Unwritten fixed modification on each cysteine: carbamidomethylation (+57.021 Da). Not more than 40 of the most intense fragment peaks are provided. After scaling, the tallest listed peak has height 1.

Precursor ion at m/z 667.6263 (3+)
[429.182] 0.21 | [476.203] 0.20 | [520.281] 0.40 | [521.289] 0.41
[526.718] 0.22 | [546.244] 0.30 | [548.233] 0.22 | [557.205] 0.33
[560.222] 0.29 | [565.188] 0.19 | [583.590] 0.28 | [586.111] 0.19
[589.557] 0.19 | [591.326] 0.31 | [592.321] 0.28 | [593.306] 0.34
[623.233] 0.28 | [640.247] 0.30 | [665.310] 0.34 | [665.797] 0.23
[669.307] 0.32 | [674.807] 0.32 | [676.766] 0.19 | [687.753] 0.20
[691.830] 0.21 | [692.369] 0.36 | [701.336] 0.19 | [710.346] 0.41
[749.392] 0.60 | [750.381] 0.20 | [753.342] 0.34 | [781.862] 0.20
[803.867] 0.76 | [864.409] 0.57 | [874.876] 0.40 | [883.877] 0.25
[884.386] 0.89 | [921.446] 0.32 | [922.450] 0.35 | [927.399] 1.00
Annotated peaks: y(4) at 520.281 | y(5) +A at 591.326 | y(6) +T at 692.369 | y(7) +G at 749.392 | y(8) +D at 864.409 | y(9) +G at 921.446 | y(15)++ at 753.342 | y(16)++ +T at 803.867 | y(17)++ +C at 883.877 | y(18)++ +S at 927.399 | y(11)-H2O++ at 546.244 | y(13)-H2O++ at 665.310 | y(13)-NH3++ at 665.797 | y(14)-NH3++ at 701.336 | y(17)-H2O++ at 874.876 | b(11)-H2O++ at 560.222 | y(9) isotope at 922.450
Sequence: FSCTSAHTSTGDGTAMITR - firm, 99%
Mods: only the fixed ones
Molecular formula: C80H129N25O31S2
Calculated mass: 1999.8728 Da
Neutral mass: 1999.857 Da
Cleavage: one end was not made by the enzyme

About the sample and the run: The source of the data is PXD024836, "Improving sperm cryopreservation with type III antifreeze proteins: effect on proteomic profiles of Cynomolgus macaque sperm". Conditions of this sample: organism: Macaca fascicularis; material: sperm. The proteins were cleaved with trypsin. What were the spectra measured on? timsTOF Pro.